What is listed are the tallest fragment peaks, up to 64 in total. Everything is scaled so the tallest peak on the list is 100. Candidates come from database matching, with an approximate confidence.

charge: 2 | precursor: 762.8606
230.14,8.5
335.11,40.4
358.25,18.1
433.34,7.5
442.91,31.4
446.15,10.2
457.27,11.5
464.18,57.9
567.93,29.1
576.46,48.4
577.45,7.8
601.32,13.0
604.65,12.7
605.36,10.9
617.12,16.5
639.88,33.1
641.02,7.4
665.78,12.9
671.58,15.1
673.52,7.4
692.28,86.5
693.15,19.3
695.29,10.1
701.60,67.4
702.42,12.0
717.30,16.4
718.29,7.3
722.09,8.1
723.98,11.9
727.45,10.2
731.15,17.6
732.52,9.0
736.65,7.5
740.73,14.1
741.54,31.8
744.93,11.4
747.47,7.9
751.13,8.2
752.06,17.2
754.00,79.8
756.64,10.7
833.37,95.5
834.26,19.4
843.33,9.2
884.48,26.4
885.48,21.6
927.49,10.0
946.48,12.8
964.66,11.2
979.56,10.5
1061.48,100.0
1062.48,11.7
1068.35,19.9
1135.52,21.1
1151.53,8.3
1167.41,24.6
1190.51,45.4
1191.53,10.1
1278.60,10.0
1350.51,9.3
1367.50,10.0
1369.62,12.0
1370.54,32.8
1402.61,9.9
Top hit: [TMT6plex]-QVC[Carbamidomethyl]TDIDEC[Carbamidomethyl]R
Match probability: 99%
Modified residues: a TMT 6/10/11-plex tag on the N-terminus, carbamidomethylation on C3 and carbamidomethylation on C9
Formula: C57[13C]4H102N17[15N]O23S2
Theoretical neutral mass: 1523.6911 Da
Mass error: +10.2 ppm
Cleavages seen: 7 of 9
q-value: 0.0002
Protein match: Thrombospondin-4 (THBS4, P35443)
Location: 375-384
Organism: Homo sapiens
Explained peaks:
230.14,8.5 (?)
335.11,40.4 (y2)
358.25,18.1 (b1)
433.34,7.5 (?)
442.91,31.4 (?)
446.15,10.2 (y3-H2O)
457.27,11.5 (b2)
464.18,57.9 (y3)
567.93,29.1 (?)
576.46,48.4 (?)
577.45,7.8 (?)
601.32,13.0 (?)
604.65,12.7 (?)
605.36,10.9 (?)
617.12,16.5 (?)
639.88,33.1 (?)
641.02,7.4 (?)
665.78,12.9 (?)
671.58,15.1 (?)
673.52,7.4 (?)
692.28,86.5 (y5)
693.15,19.3 (y5+i)
695.29,10.1 (?)
701.60,67.4 (?)
702.42,12.0 (?)
717.30,16.4 (?)
718.29,7.3 (?)
722.09,8.1 (?)
723.98,11.9 (?)
727.45,10.2 (?)
731.15,17.6 (?)
732.52,9.0 (?)
736.65,7.5 (?)
740.73,14.1 (?)
741.54,31.8 (?)
744.93,11.4 (?)
747.47,7.9 (?)
751.13,8.2 (?)
752.06,17.2 (?)
754.00,79.8 (p-H2O²⁺)
756.64,10.7 (?)
833.37,95.5 (b5)
834.26,19.4 (b5+i)
843.33,9.2 (?)
884.48,26.4 (?)
885.48,21.6 (?)
927.49,10.0 (?)
946.48,12.8 (b6)
964.66,11.2 (?)
979.56,10.5 (?)
1061.48,100.0 (b7)
1062.48,11.7 (b7+i)
1068.35,19.9 (y8)
1135.52,21.1 (?)
1151.53,8.3 (?)
1167.41,24.6 (y9)
1190.51,45.4 (b8)
1191.53,10.1 (b8+i)
1278.60,10.0 (?)
1350.51,9.3 (b9)
1367.50,10.0 (?)
1369.62,12.0 (?)
1370.54,32.8 (?)
1402.61,9.9 (?)

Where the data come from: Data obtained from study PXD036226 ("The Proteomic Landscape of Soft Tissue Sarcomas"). Organism: Homo sapiens. Sample conditions: material: formalin-fixed paraffin-embedded tumour tissue; clinical group: soft tissue sarcoma; mixed: 10 sarcoma patient samples plus pooled reference; fraction: high-pH fraction 05. Digested with trypsin. Mass spectrometer Orbitrap Fusion Lumos, fragmentation CID. Expect fragment mass errors of up to 0.5 m/z.